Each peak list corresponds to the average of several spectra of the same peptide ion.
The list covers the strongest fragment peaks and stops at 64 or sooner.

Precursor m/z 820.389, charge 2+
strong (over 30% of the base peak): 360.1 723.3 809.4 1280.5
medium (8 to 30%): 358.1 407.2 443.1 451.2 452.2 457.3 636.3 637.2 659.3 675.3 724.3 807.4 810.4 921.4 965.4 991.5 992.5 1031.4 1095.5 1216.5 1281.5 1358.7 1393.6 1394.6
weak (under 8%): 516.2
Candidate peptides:
#1 M[Oxidation]VLWEEISDNM[Oxidation]LK (prob. 99%)
Monoisotopic mass: 1638.7633 Da
Explained intensity: 56%
Fragment ions:
- b3, 360.1
- y10, 1280.5
- y6, 723.3
- b10-NH3, 1216.5
- y10 13C, 1281.5
- y8, 965.4
- y11, 1393.6
- y5, 636.3
- y11 13C, 1394.6
- y6 13C, 724.3
- b5, 675.3
- y3, 407.2

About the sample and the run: The sample derives from Zea mays. Fragmentation | HCD. The fragment scans are low resolution (about ±0.5 m/z).